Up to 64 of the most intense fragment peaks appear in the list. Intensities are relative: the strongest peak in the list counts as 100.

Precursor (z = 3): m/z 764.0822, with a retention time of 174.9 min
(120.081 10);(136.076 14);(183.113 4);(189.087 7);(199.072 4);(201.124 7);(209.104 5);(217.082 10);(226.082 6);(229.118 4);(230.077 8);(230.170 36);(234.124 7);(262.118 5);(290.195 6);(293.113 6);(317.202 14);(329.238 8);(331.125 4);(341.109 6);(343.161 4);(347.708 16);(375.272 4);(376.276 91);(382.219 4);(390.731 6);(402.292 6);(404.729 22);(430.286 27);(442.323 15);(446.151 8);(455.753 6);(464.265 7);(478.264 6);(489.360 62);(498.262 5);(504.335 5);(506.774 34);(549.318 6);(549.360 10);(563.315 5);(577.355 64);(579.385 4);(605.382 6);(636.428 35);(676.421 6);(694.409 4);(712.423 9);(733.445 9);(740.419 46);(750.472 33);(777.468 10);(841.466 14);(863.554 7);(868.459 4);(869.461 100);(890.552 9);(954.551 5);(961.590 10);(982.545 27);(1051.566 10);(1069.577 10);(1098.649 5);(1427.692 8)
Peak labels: {"y1 +K(tmt)": 376.28, "y2 +I": 489.36, "y3 +F": 636.43, "y4 +N": 750.47, "y5 +L": 863.55, "b1 +(tmt)-S": 317.20, "b2 +L": 430.29, "b3 +F": 577.36, "b4 +Y": 740.42, "b5 +E": 869.46, "b6 +L": 982.55, "b7 +S": 1069.58, "b10 +END": 1427.69, "y4-NH3": 733.45, "b7-H2O": 1051.57, "a2": 402.29, "a3": 549.36, "a4": 712.42, "a5": 841.47, "a6": 954.55, "internal LS-H2O": 183.11, "internal SE-CO": 189.09, "internal SE-H2O": 199.07, "internal LS": 201.12, "internal SE": 217.08, "internal DL": 229.12, "internal ND": 230.08, "internal NF-CO": 234.12, "internal NF": 262.12, "internal YE": 293.11, "internal SEN": 331.13, "internal NDL": 343.16, "internal SEND": 446.15, "imm F": 120.08, "imm Y": 136.08, "whole tag": 230.17}
Likeliest peptide: (tmt)-SLFYELSENDLNFIK(tmt)
ID confidence: confident
Other possibilities: none in contention
Modified residues: a TMT 6/10/11-plex tag on the N-terminus and a TMT 6/10/11-plex tag on K15 | Molecular formula: C101[13C]8H166N20[15N]2O31 | Theoretical neutral mass: 2289.2298 Da | Intensity explained: 76% | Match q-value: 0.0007 | Source protein: Elongation factor 2 (EEF2, P13639) | Organism: Homo sapiens | Peptide ends: one end was not made by the enzyme | Order not shown by the fragments: E8-D10

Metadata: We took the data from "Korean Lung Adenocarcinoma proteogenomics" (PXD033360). Material from Homo sapiens was analysed. Sample details: material: lung tissue; clinical group: never-smoker lung adenocarcinoma without EGFR or ALK alteration; extract: tryptic peptides, high-pH reversed-phase fraction, global proteome; fraction: 6. Digested with trypsin. For these measurements the instrument was Q Exactive and fragmentation was done by HCD.